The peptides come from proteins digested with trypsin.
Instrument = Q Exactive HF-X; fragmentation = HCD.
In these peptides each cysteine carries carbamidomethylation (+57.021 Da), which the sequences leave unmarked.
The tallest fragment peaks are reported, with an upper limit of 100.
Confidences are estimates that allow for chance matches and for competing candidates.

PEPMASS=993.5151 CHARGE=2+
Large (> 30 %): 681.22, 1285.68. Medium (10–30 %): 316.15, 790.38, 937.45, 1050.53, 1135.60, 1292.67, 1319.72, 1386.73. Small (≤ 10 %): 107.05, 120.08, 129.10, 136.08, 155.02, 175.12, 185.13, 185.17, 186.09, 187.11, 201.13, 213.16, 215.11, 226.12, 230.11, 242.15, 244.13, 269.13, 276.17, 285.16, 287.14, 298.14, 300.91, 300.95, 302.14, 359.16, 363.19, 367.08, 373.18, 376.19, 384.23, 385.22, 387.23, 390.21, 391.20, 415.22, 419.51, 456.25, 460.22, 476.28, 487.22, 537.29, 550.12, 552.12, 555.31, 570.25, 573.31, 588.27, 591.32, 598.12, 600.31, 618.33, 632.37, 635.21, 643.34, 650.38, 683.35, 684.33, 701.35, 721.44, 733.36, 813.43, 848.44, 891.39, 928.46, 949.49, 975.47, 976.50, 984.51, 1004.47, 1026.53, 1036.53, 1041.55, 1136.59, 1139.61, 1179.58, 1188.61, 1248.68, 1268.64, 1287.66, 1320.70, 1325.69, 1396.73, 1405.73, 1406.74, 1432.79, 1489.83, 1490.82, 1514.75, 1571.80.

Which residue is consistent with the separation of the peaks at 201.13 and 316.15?
A difference of 115.02 is observed; it matches aspartate (D), residue mass 115.03.

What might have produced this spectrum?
{"ISDVGQTPFLDYLFNTR": "99%"}

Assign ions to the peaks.
175.12 y1, 276.17 y2, 390.21 y3, 537.29 y4, 813.43 y6, 928.46 y7, 1041.55 y8, 1188.61 y9, 1285.68 y10, 643.34 y10(2+), 1386.73 y11, 1571.80 y13, 201.13 b2, 316.15 b3, 415.22 b4, 701.35 b7, 373.18 y3-NH3, 1268.64 y10-NH3, 298.14 b3-H2O, 683.35 b7-H2O, 684.33 b7-NH3, 387.23 a4, 984.51 prec-H2O(2+), 285.16 int. VGQ, 287.14 int. GQT, 302.14 int. SDV, 359.16 int. SDVG, 376.19 int. FLD, 120.08 F immonium, 136.08 Y immonium

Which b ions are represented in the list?
b2, b3, b4 and b7.

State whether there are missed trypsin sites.
No missed sites.

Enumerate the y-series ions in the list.
y1, y2, y3, y4, y6, y7, y8, y9, y10, y11 and y13.

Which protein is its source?
YfhO family protein (RAK27_02360, A0AAW9JZC3, Carnobacterium maltaromaticum), residues 567 to 583.